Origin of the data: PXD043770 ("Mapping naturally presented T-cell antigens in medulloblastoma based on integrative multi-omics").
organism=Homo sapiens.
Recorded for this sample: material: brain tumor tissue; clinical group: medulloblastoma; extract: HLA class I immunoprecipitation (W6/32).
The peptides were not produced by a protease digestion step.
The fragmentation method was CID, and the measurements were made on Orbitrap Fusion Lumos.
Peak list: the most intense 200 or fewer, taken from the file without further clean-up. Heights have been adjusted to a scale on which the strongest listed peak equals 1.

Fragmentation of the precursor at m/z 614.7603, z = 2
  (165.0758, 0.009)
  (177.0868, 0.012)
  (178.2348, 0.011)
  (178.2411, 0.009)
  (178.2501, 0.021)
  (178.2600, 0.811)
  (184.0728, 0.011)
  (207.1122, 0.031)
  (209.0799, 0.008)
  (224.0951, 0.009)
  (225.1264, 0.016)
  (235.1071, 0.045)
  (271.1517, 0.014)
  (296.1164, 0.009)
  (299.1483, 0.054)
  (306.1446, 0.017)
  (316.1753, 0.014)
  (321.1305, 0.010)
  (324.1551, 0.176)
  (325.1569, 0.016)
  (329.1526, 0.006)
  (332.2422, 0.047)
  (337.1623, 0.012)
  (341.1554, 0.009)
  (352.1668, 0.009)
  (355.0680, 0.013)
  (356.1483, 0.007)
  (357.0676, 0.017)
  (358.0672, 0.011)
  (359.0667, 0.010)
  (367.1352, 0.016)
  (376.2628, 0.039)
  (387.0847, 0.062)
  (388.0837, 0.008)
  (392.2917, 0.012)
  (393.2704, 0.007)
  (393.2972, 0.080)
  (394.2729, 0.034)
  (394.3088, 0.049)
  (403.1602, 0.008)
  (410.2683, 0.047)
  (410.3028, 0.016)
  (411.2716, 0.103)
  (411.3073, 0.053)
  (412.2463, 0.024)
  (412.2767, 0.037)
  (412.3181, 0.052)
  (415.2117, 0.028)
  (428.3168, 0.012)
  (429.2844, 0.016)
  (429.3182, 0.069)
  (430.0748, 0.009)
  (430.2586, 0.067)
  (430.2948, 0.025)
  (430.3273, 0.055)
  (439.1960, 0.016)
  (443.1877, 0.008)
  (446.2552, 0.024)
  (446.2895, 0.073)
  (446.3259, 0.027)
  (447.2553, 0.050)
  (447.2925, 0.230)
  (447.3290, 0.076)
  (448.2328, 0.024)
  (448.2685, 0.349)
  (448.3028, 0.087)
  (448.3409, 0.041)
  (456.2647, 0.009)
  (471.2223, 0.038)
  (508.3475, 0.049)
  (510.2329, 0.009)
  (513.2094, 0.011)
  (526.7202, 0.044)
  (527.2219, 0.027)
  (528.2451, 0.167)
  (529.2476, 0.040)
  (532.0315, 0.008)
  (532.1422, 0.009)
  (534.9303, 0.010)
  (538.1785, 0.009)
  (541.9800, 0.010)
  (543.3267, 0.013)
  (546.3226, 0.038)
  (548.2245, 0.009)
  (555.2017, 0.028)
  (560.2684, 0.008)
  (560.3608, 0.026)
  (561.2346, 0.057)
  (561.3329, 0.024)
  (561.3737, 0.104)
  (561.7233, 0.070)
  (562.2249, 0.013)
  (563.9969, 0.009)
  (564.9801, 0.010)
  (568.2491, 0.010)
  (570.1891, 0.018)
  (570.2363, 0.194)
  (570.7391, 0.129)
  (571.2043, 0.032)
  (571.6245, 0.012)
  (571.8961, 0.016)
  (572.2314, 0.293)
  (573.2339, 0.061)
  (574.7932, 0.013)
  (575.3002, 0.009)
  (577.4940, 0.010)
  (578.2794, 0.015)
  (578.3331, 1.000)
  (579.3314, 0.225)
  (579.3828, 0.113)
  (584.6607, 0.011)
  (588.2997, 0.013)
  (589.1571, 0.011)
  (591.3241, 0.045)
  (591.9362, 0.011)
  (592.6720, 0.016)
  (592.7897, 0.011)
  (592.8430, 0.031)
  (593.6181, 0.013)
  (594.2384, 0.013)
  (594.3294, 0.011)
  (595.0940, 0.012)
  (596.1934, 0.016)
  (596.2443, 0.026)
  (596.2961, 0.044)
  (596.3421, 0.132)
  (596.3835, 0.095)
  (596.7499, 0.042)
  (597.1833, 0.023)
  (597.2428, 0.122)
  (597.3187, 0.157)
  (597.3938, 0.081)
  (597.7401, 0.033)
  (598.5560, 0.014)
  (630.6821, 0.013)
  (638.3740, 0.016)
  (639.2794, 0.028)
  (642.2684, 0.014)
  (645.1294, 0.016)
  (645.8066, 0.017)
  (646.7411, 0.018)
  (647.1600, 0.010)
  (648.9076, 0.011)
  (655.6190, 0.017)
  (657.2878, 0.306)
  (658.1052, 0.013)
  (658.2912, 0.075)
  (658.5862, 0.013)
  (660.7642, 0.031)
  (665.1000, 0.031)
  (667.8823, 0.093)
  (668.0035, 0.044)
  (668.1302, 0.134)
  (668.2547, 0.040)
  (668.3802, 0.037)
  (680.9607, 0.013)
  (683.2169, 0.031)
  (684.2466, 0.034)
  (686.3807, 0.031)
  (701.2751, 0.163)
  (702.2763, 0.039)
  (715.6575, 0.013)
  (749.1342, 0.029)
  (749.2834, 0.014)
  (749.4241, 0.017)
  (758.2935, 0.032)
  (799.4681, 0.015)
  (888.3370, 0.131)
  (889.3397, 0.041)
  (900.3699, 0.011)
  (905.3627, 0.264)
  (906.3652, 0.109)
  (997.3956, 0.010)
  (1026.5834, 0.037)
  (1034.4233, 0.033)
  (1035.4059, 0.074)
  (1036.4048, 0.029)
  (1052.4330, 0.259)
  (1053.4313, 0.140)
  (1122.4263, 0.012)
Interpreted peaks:
mz,ion
177.0868,y2
324.1551,y3
471.2223,y4
528.2451,y5
657.2878,y6
900.3699,y8
443.1877,b4
572.2314,b5
701.2751,b6
758.2935,b7
905.3627,b8
1052.4330,b9
306.1446,y3-H2O
510.2329,y5-H2O
639.2794,y6-H2O
997.3956,y9-H2O
555.2017,b5-NH3
684.2466,b6-NH3
888.3370,b8-NH3
1034.4233,b9-H2O
1035.4059,b9-NH3
352.1668,internal GFF
439.1960,internal GFFS
325.1569,y3 iso1
529.2476,y5 iso1
573.2339,b5 iso1
658.2912,y6 iso1
702.2763,b6 iso1
889.3397,b8-NH3 iso1
906.3652,b8 iso1
1036.4048,b9-NH3 iso1
1053.4313,b9 iso1
Candidate: VNDNEEGFFSA
Posterior probability: 99%
Modified residues: none | Theoretical neutral mass: 1227.5044 Da | Mass error: +1.3 ppm | Bonds covered: 7 of 10 | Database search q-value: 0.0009 | Source protein: Fibrinogen beta chain (FGB, P02675) | Location: 33-43 | Protein's organism: Homo sapiens | Neutral mass: 1227.506 Da | Order not fixed by the main ion series: V1-D3, S10-A11